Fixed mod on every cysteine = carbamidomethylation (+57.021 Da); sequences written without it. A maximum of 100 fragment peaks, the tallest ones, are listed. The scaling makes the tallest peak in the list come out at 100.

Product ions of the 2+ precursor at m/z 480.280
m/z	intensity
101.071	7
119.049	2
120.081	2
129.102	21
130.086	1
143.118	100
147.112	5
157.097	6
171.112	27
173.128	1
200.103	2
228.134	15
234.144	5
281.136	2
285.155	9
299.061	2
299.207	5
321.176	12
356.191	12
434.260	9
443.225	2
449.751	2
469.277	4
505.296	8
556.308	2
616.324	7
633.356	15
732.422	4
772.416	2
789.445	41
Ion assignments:
mz,ion
101.071,imm. Q
129.102,y1-H2O
130.086,y1-NH3
143.118,a2
147.112,y1
157.097,internal VG
171.112,b2
200.103,internal QA
228.134,b3
234.144,y2
285.155,internal GVQ
321.176,y3
356.191,internal GVQA
434.260,y4
505.296,y5
616.324,y6-NH3
633.356,y6
732.422,y7
772.416,y8-NH3
789.445,y8
Proposed sequence: AVGVQALSSK
Conf.: almost certain, 99%
Mods: none | Formula: C41H74N12O14 | Bonds covered: 8 of 9 | Residues whose order the peaks leave open: A1-V2

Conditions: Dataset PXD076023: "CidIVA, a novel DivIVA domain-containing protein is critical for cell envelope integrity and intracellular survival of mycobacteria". The proteins underwent trypsin digestion. The instrument was orbitrap, and the fragmentation method was HCD.